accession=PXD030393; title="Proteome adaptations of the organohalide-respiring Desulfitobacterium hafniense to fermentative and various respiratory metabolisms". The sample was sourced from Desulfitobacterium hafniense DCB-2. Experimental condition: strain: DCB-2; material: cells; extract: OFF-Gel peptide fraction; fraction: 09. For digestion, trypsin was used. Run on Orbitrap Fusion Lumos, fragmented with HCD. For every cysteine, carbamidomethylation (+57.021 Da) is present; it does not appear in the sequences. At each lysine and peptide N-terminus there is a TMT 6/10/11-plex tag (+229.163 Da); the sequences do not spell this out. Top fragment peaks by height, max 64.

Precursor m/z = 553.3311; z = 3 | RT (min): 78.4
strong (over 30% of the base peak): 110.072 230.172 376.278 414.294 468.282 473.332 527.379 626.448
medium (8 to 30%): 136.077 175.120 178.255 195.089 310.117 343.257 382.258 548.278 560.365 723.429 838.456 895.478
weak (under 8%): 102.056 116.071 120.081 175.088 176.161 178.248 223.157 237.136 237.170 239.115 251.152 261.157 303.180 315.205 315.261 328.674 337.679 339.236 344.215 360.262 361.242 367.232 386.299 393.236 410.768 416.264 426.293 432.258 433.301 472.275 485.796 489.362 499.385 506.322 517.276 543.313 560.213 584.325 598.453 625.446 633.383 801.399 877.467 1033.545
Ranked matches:
#1 IALVHGDYSPK | 0.99
Mods: only the fixed ones
Chemical formula: C71[13C]8H126N16[15N]2O20
Mass error: +6.6 ppm
Intensity explained: 78%
Backbone bonds with an ion: 10 of 10
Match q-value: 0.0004
Source protein: Aminoglycoside phosphotransferase (Dhaf_2071, B8FRX0)
Location: 192-202
Taxon: Desulfitobacterium hafniense
Measured neutral mass: 1656.971 Da
Peak assignments: 376.278 [y1+], 473.332 [y2+], 237.170 [y2++], 560.365 [y3+], 723.429 [y4+], 838.456 [y5+], 895.478 [y6+], 343.257 [b1+], 414.294 [b2+], 527.379 [b3+], 626.448 [b4+], 382.258 [b5++], 410.768 [b6++], 468.282 [b7++], 877.467 [y6-H2O+], 584.325 [b9-H2O++], 315.261 [a1+], 386.299 [a2+], 499.385 [a3+], 598.453 [a4+], 195.089 [internal-HG], 237.136 [internal-VH], 310.117 [internal-HGD], 110.072 [Imm-H], 136.077 [Imm-Y], 230.172 [tag ion]